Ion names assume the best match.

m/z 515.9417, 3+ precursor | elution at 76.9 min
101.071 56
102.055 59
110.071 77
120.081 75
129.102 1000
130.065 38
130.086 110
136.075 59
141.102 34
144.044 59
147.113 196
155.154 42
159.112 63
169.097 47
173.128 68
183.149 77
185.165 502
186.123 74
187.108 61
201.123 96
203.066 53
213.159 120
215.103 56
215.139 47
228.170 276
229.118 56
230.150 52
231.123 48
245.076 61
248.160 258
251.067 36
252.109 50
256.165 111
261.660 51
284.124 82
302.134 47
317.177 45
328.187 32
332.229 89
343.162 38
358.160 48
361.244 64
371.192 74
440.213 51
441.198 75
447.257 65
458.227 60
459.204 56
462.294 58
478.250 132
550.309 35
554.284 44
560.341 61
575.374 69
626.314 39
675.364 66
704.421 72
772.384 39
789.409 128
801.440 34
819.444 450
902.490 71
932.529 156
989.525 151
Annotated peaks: a1 129.10 | y1-17 130.09 | y1 147.11 | a2 228.17 | b2 256.17 | internal VDS-18 284.12 | internal VDS 302.13 | y3 332.23 | internal LND 343.16 | b3 371.19 | b4-18 440.21 | y4 447.26 | b4 458.23 | y5 560.34 | b6-18 626.31 | y6 675.36 | y7-17 772.38 | y7 789.41 | y8 902.49 | y9 989.53
Assignment: (+57.02)-VVDSVSLNDLDGKK, favoured

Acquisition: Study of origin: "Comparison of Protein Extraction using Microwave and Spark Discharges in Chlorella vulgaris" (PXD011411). Source species: Chlorella vulgaris. Protease for the digest: trypsin. Instrument and fragmentation method: Q Exactive, HCD.